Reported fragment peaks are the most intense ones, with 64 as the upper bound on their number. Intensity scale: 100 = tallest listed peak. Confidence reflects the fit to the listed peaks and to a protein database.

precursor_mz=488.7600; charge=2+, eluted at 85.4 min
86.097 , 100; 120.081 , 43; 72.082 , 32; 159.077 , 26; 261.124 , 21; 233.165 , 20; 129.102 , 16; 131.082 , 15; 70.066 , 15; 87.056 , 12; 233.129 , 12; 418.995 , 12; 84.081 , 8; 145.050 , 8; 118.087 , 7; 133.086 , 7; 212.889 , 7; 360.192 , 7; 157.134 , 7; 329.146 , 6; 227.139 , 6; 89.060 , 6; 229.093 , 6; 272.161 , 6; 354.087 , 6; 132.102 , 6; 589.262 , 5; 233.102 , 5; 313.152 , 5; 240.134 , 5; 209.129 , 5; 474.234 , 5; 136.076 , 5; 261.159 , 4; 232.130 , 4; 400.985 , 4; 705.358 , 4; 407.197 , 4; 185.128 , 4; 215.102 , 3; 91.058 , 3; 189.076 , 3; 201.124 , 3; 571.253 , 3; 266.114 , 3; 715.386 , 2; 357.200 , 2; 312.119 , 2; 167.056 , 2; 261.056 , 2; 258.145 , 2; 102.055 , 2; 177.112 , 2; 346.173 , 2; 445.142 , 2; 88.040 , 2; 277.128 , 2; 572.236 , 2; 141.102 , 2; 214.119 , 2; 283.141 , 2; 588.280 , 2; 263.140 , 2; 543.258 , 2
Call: SALPYVNNV - 0.99
Theoretical neutral mass: 975.5025 Da
Precursor error: +3.0 ppm
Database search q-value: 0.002
From protein: Methionine--tRNA ligase, cytoplasmic (MARS1, P56192)
Taxon: Homo sapiens
Observed mass: 975.505 Da
Ions assigned: 70.066: imm. P | 72.082: imm. V | 86.097: imm. L/I | 87.056: imm. N | 118.087: y1 | 131.082: a2 | 136.076: imm. Y | 157.134: internal AL-CO | 159.077: b2 | 185.128: internal AL | 214.119: y2-H2O | 215.102: y2-NH3 | 229.093: internal NN | 232.130: y2 | 233.129: internal PY-CO | 261.124: internal PY | 263.140: internal YV | 272.161: b3 | 329.146: y3-NH3 | 346.173: y3 | 360.192: internal PYV | 474.234: internal PYVN | 588.280: internal PYVNN | 705.358: y6

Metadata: Source species: Homo sapiens. Recorded for this sample: strain: HAP1; material: cultured cells; extract: HLA class I immunopeptides (W6/32 immunoprecipitation). Sample preparation did not include digestion with a protease. Fragmentation by HCD; spectra measured on Q Exactive HF.